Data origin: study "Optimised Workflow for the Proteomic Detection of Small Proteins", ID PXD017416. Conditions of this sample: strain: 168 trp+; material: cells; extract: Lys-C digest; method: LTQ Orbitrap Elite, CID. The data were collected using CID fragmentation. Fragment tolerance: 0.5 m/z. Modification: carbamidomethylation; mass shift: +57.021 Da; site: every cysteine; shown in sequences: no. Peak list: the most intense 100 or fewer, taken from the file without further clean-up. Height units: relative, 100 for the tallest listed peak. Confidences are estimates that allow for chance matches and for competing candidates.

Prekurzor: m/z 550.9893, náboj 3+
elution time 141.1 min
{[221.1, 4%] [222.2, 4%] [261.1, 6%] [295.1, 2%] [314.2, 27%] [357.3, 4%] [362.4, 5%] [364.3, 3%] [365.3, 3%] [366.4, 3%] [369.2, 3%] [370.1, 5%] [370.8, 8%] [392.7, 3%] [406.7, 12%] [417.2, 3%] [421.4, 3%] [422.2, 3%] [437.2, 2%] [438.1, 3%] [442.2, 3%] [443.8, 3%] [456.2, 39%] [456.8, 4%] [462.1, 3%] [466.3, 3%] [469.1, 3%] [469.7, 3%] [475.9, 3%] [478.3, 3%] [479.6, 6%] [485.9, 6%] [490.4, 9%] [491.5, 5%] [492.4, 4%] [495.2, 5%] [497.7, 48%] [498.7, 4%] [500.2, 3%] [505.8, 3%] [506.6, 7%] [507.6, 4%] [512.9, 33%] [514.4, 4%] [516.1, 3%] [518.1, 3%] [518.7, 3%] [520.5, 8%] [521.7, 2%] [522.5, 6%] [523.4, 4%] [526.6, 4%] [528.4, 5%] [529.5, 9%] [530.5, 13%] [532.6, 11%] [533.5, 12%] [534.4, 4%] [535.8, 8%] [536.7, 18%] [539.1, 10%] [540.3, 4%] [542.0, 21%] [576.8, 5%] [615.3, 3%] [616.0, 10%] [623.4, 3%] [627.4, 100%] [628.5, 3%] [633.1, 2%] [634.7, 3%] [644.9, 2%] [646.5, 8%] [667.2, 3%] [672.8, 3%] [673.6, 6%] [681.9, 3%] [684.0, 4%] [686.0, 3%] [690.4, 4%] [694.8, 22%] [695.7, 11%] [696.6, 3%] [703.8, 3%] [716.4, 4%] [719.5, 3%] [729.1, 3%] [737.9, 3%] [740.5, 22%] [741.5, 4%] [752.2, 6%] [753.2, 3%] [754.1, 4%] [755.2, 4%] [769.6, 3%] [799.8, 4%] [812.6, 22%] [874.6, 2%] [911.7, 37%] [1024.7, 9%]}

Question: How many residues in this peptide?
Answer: 14 residues.

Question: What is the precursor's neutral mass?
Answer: 1649.946 Da, from (m/z − 1.00728) × 3.

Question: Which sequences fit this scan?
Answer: [Carbamyl]-VDELGRVVIPIELR
ID confidence: high, 85%

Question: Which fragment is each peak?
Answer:
314.2 → y5++
370.8 → y6++
406.7 → b7++
456.2 → b8++
512.9 → b9++
529.5 → a5+
530.5 → y4+
539.1 → y9-H2O++
627.4 → y5+
628.5 → y5+ M+1
633.1 → y11++
740.5 → y6+
741.5 → y6+ M+1
812.6 → b7+
911.7 → b8+
1024.7 → b9+